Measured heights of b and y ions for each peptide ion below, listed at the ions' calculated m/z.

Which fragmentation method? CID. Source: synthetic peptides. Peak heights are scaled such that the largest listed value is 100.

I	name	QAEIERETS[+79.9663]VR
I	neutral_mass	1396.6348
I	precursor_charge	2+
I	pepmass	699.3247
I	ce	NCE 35
274.187  100 <y2>
329.146  3 <b3>
336.142  2 <y5 2+>
414.192  10 <y6 2+>
441.186  16 <y3>
442.230  5 <b4>
478.714  1 <y7 2+>
535.255  4 <y8 2+>
542.233  20 <y4>
571.272  17 <b5>
599.777  28 <y9 2+>
612.269  9 <b10 2+>
635.295  16 <y10 2+>
671.276  26 <y5>
727.373  4 <b6>
827.377  24 <y6>
856.416  30 <b7>
956.420  3 <y7>
957.464  17 <b8>
1069.504  11 <y8>
1124.462  3 <b9>
1198.546  4 <y9>
1223.530  6 <b10>
1269.583  2 <y10>

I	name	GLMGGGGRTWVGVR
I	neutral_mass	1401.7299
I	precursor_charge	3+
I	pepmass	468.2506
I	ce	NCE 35
171.113  7 <b2>
302.153  7 <b3>
331.209  6 <y3>
359.175  6 <b4>
394.198  1 <b9 2+>
416.196  3 <b5>
430.277  7 <y4>
487.237  8 <b10 2+>
494.278  8 <y9 2+>
522.789  16 <y10 2+>
536.771  7 <b11 2+>
551.299  69 <y11 2+>
616.819  100 <y12 2+>

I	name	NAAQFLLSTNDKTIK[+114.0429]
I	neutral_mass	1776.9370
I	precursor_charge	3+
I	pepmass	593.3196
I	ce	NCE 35
186.087  11 <b2>
257.124  7 <b3>
261.156  22 <y1>
359.708  1 <y5 2+>
374.240  4 <y2>
385.183  3 <b4>
416.730  2 <y6 2+>
467.254  5 <y7 2+>
475.287  3 <y3>
510.770  11 <y8 2+>
532.251  4 <b5>
567.312  11 <y9 2+>
603.382  3 <y4>
623.854  12 <y10 2+>
645.336  6 <b6>
652.336  1 <b12 2+>
697.388  22 <y11 2+>
702.859  4 <b13 2+>
718.409  4 <y5>
758.420  5 <b7>
759.402  5 <b14 2+>
761.417  60 <y12 2+>
796.936  100 <y13 2+>
832.452  21 <y6>
845.452  1 <b8>
933.500  3 <y7>
1020.532  5 <y8>
1133.616  2 <y9>

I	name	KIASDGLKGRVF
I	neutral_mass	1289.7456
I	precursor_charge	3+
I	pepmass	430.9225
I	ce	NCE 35
166.086  16 <y1>
211.132  2 <y3 2+>
303.690  7 <y5 2+>
313.223  2 <b3>
388.742  100 <y7 2+>
400.255  5 <b4>
407.245  2 <b8 2+>
478.277  16 <y4>
489.772  5 <y9 2+>
513.806  11 <b10 2+>
515.282  14 <b5>
525.291  82 <y10 2+>
563.341  16 <b11 2+>
572.304  5 <b6>
581.833  89 <y11 2+>
606.372  7 <y5>

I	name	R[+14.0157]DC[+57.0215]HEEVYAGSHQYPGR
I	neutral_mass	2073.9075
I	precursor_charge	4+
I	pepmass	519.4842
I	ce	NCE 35
175.119  6 <y1>
195.085  3 <b4 3+>
223.594  1 <b3 2+>
232.140  3 <y2>
246.632  4 <y4 2+>
253.130  2 <y6 3+>
281.113  4 <b6 3+>
282.140  1 <y7 3+>
286.151  46 <b2>
292.124  23 <b4 2+>
301.147  10 <y8 3+>
310.661  2 <y5 2+>
314.136  2 <b7 3+>
329.193  35 <y3>
356.645  43 <b5 2+>
368.491  2 <b8 3+>
379.191  13 <y6 2+>
392.170  4 <b9 3+>
411.177  2 <b10 3+>
412.204  6 <y11 3+>
421.167  66 <b6 2+>
422.707  5 <y7 2+>
440.188  2 <b11 3+>
446.182  9 <b3>
451.217  30 <y8 2+>
470.701  64 <b7 2+>
485.874  18 <b12 3+>
486.736  31 <y9 2+>
492.257  70 <y4>
498.232  18 <y13 3+>
528.560  31 <b13 3+>
543.918  6 <y14 3+>
552.232  13 <b8 2+>
568.268  87 <y10 2+>
583.241  40 <b4>
587.751  10 <b9 2+>
597.262  100 <y15 3+>
615.265  98 <b15 3+>
616.262  32 <b10 2+>
617.802  31 <y11 2+>
620.315  79 <y5>
634.273  9 <b16 3+>
635.604  5 <y16 3+>
659.778  10 <b11 2+>
682.323  73 <y12 2+>
712.283  4 <b5>
728.307  13 <b12 2+>
746.844  34 <y13 2+>
757.374  4 <y6>
792.336  2 <b13 2+>
841.326  3 <b6>
844.406  1 <y7>
873.868  2 <b14 2+>
901.427  4 <y8>
940.394  3 <b7>
972.465  2 <y9>
1135.528  1 <y10>
1318.548  1 <b11>

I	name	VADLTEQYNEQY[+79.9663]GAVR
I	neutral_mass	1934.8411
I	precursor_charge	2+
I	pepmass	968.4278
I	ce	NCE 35
274.187  2 <y2>
286.140  4 <b3>
345.224  3 <y3>
399.224  5 <b4>
402.246  23 <y4>
500.271  8 <b5>
629.314  14 <b6>
645.276  36 <y5>
654.274  2 <y10 2+>
718.796  3 <y11 2+>
757.373  28 <b7>
769.320  12 <y12 2+>
773.334  15 <y6>
825.862  23 <y13 2+>
883.375  20 <y14 2+>
902.377  28 <y7>
918.894  8 <y15 2+>
920.436  44 <b8>
1016.420  100 <y8>
1034.479  14 <b9>
1163.521  21 <b10>
1179.483  84 <y9>
1291.580  34 <b11>
1307.542  11 <y10>
1436.584  28 <y11>
1534.610  19 <b12>
1537.632  26 <y12>
1591.631  4 <b13>
1662.668  10 <b14>
1761.737  16 <b15>